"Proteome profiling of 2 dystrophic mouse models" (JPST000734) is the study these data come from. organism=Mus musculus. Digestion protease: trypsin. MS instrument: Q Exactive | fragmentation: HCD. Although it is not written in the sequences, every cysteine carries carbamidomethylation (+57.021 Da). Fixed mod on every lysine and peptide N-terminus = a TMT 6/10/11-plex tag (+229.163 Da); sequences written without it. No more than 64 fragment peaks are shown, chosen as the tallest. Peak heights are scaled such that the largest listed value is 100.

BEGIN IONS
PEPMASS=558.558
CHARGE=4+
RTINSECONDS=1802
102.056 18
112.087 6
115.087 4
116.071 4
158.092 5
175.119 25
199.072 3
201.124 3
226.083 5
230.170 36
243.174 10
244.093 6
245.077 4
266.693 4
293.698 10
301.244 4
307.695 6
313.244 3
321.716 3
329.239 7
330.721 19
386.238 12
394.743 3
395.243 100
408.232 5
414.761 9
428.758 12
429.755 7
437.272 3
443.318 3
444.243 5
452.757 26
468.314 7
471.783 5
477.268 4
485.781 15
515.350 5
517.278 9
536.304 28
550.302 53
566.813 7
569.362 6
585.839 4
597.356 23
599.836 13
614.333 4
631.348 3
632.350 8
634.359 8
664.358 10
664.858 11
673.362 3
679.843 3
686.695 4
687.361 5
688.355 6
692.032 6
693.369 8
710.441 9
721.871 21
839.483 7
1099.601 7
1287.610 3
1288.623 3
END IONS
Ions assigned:
175.119  y1
266.693  y2^2
330.721  y3^2
395.243  y4^2
452.757  y5^2
517.278  y6^2
566.813  y7^2
688.355  y9^2
329.239  b1
243.174  b2^2
307.695  b3^2
428.758  b5^2
485.781  b6^2
1099.601  b7
550.302  b7^2
599.836  b8^2
664.358  b9^2
721.871  b10^2
158.092  y1-NH3
515.350  y2-NH3
386.238  y4-H2O^2
444.243  y5-NH3^2
679.843  y9-NH3^2
468.314  b2-NH3
597.356  b3-NH3
710.441  b4-NH3
839.483  b5-NH3
477.268  b6-NH3^2
301.244  a1
226.083  internal-EN-H2O
244.093  internal-EN
245.077  internal-EN[+0.9840]
102.056  immonium E
112.087  immonium R-NH3
230.170  whole tag
664.858  b9^2 13C
Assignment: VRELENEVEN[+0.9840]EQKR, confident
Modified residues: deamidation on N10
Elemental formula: C88[13C]8H161N25[15N]2O33
Theoretical neutral mass: 2230.1959 Da
Intensity explained: 76%
Bond coverage: 12 of 13
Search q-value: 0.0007
From protein: Myosin-4 (Myh4, Q5SX39)
Protein's organism: Mus musculus
Residues whose order the peaks leave open: L4-E5